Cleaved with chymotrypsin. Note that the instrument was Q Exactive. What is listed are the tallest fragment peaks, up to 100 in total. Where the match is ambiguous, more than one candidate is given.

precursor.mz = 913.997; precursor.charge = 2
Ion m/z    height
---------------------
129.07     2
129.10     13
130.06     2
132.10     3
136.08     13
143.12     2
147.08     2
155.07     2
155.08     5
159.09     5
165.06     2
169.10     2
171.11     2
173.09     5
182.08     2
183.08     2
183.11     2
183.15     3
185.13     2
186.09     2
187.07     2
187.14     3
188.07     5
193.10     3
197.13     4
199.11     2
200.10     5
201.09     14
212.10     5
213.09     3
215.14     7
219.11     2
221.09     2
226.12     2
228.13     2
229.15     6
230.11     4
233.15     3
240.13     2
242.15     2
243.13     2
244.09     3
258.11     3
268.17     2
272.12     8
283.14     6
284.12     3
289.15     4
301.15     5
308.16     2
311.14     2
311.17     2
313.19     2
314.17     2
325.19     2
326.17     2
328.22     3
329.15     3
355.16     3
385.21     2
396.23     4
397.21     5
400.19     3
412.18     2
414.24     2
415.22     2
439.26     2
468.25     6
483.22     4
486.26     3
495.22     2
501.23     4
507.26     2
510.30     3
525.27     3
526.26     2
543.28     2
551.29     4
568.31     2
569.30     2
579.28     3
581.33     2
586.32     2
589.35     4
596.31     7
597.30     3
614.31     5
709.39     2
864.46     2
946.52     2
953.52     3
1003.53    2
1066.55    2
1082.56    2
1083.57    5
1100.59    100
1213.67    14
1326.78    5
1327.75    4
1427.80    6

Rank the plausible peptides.
AEAQTLIPGGVNSPVRAF [firm]

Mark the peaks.
m/z 589.35: y(5)
m/z 946.52: y(9)
m/z 1003.53: y(10)
m/z 1100.59: y(11)
m/z 1213.67: y(12)
m/z 1427.80: y(14)
m/z 201.09: b(2)
m/z 272.12: b(3)
m/z 400.19: b(4)
m/z 501.23: b(5)
m/z 614.31: b(6)
m/z 219.11: y(2)-18
m/z 1083.57: y(11)-17
m/z 183.08: b(2)-18
m/z 483.22: b(5)-18
m/z 596.31: b(6)-18
m/z 709.39: b(7)-18
m/z 173.09: a(2)
m/z 586.32: a(6)
m/z 155.08: int(PG)
m/z 187.14: int(TL-28)
m/z 197.13: int(PV)
m/z 200.10: int(AQ)
m/z 212.10: int(PGG)
m/z 215.14: int(TL)
m/z 230.11: int(QT)
m/z 268.17: int(IPG)
m/z 283.14: int(AQT-18)
m/z 301.15: int(AQT)
m/z 311.14: int(EAQ-18)
m/z 311.17: int(PGGV)
m/z 325.19: int(IPGG)
m/z 328.22: int(TLI)
m/z 329.15: int(EAQ)
m/z 414.24: int(AQTL)

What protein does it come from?
Glutamate-1-semialdehyde 2,1-aminomutase (hemL, A0A0K2GJ57), residues 11 to 28.

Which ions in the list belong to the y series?
y5, y9, y10, y11, y12 and y14.

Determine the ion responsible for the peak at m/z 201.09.
The peak at m/z 201.09 belongs to b(2), i.e. the first 2 residues (AE), charge 1+.